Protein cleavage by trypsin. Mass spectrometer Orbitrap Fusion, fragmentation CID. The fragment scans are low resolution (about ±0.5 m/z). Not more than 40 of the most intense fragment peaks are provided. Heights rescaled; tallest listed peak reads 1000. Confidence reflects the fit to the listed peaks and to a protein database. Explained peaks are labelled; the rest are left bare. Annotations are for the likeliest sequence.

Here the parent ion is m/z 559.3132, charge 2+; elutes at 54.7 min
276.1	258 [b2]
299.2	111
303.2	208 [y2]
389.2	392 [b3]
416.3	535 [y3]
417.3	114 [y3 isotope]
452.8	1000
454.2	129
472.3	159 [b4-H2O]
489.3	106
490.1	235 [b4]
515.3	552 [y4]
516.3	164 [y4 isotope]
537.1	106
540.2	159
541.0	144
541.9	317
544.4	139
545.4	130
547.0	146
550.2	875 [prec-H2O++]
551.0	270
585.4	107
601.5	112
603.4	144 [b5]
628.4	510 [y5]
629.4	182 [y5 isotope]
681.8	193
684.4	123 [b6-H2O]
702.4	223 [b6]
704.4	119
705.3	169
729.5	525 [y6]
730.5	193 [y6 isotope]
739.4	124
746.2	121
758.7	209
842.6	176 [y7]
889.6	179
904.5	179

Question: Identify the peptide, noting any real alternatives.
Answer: C[+57.0215]DLTLVIQR (0.99)

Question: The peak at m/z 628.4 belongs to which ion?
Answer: The m/z 628.4 peak is y5, meaning the last 5 residues (LVIQR), charge 1+.

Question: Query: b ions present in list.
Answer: b2, b3, b4, b5 and b6.